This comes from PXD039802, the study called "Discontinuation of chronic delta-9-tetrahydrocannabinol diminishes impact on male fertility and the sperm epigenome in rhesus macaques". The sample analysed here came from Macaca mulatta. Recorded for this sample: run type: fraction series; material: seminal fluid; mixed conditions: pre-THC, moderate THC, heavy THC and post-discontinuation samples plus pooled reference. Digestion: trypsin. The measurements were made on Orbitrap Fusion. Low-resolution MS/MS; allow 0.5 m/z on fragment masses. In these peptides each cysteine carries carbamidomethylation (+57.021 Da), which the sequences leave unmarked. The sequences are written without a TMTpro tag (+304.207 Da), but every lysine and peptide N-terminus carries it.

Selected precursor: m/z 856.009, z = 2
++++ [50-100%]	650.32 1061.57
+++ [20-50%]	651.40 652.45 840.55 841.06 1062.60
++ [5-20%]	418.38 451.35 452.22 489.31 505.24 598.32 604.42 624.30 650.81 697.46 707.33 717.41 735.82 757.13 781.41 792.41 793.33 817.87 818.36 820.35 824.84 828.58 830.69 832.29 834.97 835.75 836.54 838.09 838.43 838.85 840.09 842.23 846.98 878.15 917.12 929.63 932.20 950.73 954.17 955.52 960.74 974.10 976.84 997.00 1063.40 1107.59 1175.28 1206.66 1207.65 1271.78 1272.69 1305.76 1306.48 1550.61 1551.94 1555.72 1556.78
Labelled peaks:
650.32: y6
1107.59: y10
1206.66: y11 +V
1305.76: y12 +V
505.24: b2 +TV
604.42: b3 +V
717.41: b4 +L
1061.57: b7 +QTD
1271.78: b9 +PL
828.58: b5-17
929.63: b6-17
846.98: prec-18^2
1062.60: b7 iso1
1207.65: y11 iso1
1272.69: b9 iso1
First choice: TVVLQTDPLPPAR (prob. 0.99)
Mods: only the fixed ones; Share of listed intensity explained: 39%; Precursor neutral mass: 1710.003 Da; Order not fixed by the main ion series: Q5-D7, P8-L9, P10-R13